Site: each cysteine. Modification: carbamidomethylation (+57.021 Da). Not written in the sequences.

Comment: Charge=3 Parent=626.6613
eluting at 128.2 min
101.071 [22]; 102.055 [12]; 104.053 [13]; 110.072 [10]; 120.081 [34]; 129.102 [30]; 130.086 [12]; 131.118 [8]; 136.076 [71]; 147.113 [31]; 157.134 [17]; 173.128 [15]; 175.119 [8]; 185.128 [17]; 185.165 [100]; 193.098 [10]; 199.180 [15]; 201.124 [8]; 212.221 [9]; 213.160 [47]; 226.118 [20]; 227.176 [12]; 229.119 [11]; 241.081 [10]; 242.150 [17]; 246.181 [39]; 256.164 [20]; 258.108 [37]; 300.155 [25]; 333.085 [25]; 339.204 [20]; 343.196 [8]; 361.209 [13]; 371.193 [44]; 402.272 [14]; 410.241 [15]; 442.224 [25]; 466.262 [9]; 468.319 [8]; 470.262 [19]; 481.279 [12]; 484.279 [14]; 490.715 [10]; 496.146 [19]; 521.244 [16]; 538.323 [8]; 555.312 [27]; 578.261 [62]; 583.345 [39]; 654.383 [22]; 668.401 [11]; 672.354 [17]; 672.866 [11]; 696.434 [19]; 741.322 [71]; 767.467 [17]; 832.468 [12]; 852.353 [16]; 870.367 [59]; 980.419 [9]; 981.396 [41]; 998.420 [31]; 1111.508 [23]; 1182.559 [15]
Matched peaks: 101.071 imm. Q, 102.055 imm. E, 129.102 y1-H2O, 130.086 y1-NH3, 136.076 imm. Y, 147.113 y1, 157.134 int AL-CO, 185.128 int AL, 185.165 a2, 201.124 int LD-CO, 213.160 b2, 229.119 int LD, 242.150 int LQ, 246.181 y2, 256.164 int AAL, 258.108 int QE, 300.155 int LDA, 333.085 int GCD, 343.196 y3-H2O, 361.209 y3, 371.193 int LQE, 490.715 y8-H2O^2, 521.244 y4, 578.261 y5, 583.345 b6, 696.434 b7, 741.322 y6, 767.467 b8, 852.353 y7-H2O, 870.367 y7, 980.419 y8-H2O, 981.396 y8-NH3, 998.420 y8, 1111.508 y9
ID: LVLDAALALQEYGCDVK [confident]
Chemical formula: C83H136N20O27S
Error: +0.9 ppm
Matched intensity: 70%
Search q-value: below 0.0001
Protein: Alpha-1,3/1,6-mannosyltransferase ALG2 (Alg2, Q9DBE8)
Residues whose order the peaks leave open: L1-V2, L3-A6

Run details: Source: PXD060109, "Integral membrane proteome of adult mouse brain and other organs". organism=Mus musculus. The protease used was trypsin.